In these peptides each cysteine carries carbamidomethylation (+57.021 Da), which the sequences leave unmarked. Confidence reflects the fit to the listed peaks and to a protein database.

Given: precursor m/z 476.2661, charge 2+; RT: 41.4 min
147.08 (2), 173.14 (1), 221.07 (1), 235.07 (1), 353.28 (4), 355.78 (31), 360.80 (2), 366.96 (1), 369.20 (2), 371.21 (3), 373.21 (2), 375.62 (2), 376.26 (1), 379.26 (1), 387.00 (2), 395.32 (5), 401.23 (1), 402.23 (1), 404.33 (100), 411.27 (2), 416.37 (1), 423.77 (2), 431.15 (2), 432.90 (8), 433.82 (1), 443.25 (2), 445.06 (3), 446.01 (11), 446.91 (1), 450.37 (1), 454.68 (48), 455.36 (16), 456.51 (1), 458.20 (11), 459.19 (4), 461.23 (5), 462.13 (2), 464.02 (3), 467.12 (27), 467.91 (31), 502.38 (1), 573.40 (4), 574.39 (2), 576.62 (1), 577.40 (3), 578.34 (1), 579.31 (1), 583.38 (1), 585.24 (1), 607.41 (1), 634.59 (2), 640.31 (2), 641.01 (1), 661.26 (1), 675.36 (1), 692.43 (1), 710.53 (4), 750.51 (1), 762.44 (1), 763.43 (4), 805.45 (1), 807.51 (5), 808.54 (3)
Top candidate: [Carbamyl]-TPHAEILK, probability 85%
Modified residues: carbamylation on the N-terminus; Chemical formula: C42H70N12O13; Calculated monoisotopic mass: 950.5185 Da; Matched intensity: 46%; Bond coverage: 3 of 7; Protein: Methionine-binding lipoprotein MetQ (metQ, O32167); Protein positions: 40-47; Neutral mass: 950.518 Da; Stretches of unproven order: A4-K8
Explained peaks:
m/z 404.33: y7²⁺
m/z 355.78: y6²⁺
m/z 467.12: precursor-H2O²⁺
m/z 807.51: y7
m/z 395.32: y7-H2O²⁺
m/z 573.40: y5
m/z 710.53: y6
m/z 808.54: y7 iso1
m/z 574.39: y5 iso1

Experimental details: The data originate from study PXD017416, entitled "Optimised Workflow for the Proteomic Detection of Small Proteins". Sample: Bacillus subtilis subsp. subtilis str. 168. The protein sample was treated with trypsin for digestion. Fragmentation used: CID. Fragments were measured at unit resolution, so match them within 0.5 m/z.